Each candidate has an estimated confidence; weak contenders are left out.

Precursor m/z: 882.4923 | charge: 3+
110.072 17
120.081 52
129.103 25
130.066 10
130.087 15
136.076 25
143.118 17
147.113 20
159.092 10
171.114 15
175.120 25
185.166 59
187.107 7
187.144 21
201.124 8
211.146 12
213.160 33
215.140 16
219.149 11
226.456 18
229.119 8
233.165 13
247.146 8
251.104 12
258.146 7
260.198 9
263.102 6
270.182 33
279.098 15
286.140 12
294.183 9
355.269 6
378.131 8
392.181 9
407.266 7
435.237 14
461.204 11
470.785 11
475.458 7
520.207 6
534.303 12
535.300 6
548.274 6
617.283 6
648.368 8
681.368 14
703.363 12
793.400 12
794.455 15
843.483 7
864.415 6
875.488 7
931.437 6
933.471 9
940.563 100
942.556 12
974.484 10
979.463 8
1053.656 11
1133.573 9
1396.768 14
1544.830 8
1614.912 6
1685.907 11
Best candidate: LVGIDYLSVAAFDDLIPSHLVFLK (fairly confident)
Modifications: none; Chemical formula: C127H197N27O34; Share of listed intensity explained: 67%; Cleavages seen: 10 of 23; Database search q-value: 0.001
Marked peaks: [(110.072, "Imm-H"), (120.081, "Imm-F"), (129.103, "y1-H2O"), (130.087, "y1-NH3"), (136.076, "Imm-Y"), (143.118, "int(GI-CO)"), (147.113, "y1"), (171.114, "int(GI)"), (185.166, "a2"), (187.107, "int(SV)"), (201.124, "int(LS)"), (211.146, "int(IP)"), (213.160, "b2"), (219.149, "int(VF-CO)"), (229.119, "int(ID)"), (247.146, "int(VF)"), (251.104, "int(DY-CO)"), (258.146, "int(SVA)"), (260.198, "y2"), (263.102, "int(FD)"), (270.182, "b3"), (279.098, "int(DY)"), (286.140, "int(GID)"), (378.131, "int(FDD)"), (392.181, "int(IDY)"), (407.266, "y3"), (435.237, "int(IPSH)"), (470.785, "y8²⁺"), (534.303, "int(PSHLV)"), (940.563, "y8"), (1053.656, "y9"), (1396.768, "y12"), (1614.912, "y14"), (1685.907, "y15")]

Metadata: Protein digestion was performed with trypsin. Note that fragmentation was by HCD.